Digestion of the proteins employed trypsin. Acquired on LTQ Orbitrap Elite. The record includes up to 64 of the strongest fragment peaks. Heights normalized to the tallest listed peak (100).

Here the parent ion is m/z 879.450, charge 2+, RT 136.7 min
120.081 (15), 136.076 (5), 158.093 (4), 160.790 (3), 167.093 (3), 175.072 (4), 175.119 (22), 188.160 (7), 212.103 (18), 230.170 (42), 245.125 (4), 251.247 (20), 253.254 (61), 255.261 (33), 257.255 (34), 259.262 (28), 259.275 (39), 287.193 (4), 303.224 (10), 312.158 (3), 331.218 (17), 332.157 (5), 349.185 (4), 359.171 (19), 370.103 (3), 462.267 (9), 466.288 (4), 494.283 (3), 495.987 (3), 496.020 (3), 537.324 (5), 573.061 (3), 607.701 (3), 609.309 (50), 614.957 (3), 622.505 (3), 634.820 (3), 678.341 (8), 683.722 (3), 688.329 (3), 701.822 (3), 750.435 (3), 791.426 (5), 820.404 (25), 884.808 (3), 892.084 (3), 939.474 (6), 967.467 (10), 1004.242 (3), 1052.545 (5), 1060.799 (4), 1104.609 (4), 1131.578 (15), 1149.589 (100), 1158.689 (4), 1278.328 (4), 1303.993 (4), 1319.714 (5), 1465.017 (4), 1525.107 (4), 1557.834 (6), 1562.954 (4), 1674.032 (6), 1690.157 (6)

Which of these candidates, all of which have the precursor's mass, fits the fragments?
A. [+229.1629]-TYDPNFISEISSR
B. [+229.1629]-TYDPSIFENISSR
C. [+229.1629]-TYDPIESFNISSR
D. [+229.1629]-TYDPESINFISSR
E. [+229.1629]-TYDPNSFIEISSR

Candidate A.

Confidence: almost certain
Assigned peaks:
175.119 y1+ +R
349.185 y3+ +SS
462.267 y4+ +I
678.341 y6+ +SE
791.426 y7+ +I
1052.545 y9+ +NF
1149.589 y10+ +P
331.218 b1+ +[+229.1629]-T
494.283 b2+ +Y
609.309 b3+ +D
820.404 b5+ +PN
967.467 b6+ +F
158.093 y1-NH3+
245.125 y2-NH3+
332.157 y3-NH3+
1131.578 y10-H2O+
303.224 a1+
466.288 a2+
939.474 a6+
175.072 int. SS
212.103 int. PN
359.171 int. PNF
688.329 int. PNFISE
120.081 imm(F)
136.076 imm(Y)
230.170 whole tag